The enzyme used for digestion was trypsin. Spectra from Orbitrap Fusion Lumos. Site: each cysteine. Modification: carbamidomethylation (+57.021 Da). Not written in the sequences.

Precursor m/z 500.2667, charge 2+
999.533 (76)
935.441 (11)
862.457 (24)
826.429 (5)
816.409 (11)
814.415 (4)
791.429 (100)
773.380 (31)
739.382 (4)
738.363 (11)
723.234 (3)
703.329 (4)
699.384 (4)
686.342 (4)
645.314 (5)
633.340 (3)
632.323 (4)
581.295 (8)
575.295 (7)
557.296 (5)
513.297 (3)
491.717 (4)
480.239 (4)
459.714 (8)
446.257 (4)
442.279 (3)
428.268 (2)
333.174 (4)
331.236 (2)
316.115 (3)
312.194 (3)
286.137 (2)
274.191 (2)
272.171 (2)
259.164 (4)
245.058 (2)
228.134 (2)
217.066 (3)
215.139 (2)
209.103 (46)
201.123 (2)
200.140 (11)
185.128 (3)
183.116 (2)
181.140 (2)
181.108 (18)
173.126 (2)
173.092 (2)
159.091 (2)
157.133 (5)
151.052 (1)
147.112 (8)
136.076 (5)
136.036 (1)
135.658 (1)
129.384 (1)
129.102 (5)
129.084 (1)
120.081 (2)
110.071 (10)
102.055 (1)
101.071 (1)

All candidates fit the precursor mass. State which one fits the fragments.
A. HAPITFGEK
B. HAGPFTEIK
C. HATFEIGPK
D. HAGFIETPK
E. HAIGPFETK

Answer: A (HAPITFGEK).

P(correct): 0.99
Fragment annotation:
147.112: y1
333.174: y3
480.239: y4
581.295: y5
791.429: y7
862.457: y8
209.103: b2
129.102: y1-H2O
181.108: a2
215.139: IT internal
102.055: Imm-E
110.071: Imm-H
120.081: Imm-F